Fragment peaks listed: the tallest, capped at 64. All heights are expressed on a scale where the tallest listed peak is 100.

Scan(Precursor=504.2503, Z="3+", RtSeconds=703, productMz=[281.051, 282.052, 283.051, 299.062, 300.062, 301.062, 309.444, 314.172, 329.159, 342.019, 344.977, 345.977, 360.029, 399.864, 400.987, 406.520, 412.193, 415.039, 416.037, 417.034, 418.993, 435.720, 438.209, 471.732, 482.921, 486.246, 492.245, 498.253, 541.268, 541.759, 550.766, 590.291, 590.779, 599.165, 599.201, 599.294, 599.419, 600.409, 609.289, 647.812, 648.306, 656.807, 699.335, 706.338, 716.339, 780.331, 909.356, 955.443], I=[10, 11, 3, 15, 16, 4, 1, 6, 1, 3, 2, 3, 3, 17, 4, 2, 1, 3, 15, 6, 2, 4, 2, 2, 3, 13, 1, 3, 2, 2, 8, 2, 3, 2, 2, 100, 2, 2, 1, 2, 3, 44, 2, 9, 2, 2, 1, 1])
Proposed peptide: VVDPETGRPC[Carbamidomethyl]APGR [99%]
PTMs: carbamidomethylation on C10 | Elemental formula: C62H103N21O21S | Monoisotopic mass: 1509.7358 Da | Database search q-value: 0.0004 | Species: Myxococcus xanthus | Neutral mass: 1509.729 Da | Residues the ladder does not order: G7-R8, P9-R14
Matched peaks: 314.172 = b3, 329.159 = y6(2+), 399.864 = y11(3+), 435.720 = y8(2+), 438.209 = y12(3+), 486.246 = y9(2+), 498.253 = p-H2O(3+), 541.759 = y10-H2O(2+), 550.766 = y10(2+), 590.291 = y11-H2O(2+), 590.779 = y11-NH3(2+), 599.294 = y11(2+), 656.807 = y12(2+), 706.338 = y13(2+)

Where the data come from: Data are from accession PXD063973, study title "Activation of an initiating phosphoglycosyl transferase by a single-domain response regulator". The origin of the sample is Myxococcus xanthus DK 1622. Sample details: strain: DK1622 background; material: cells. The protease used was trypsin. Data were collected with HCD fragmentation on Orbitrap Exploris 480.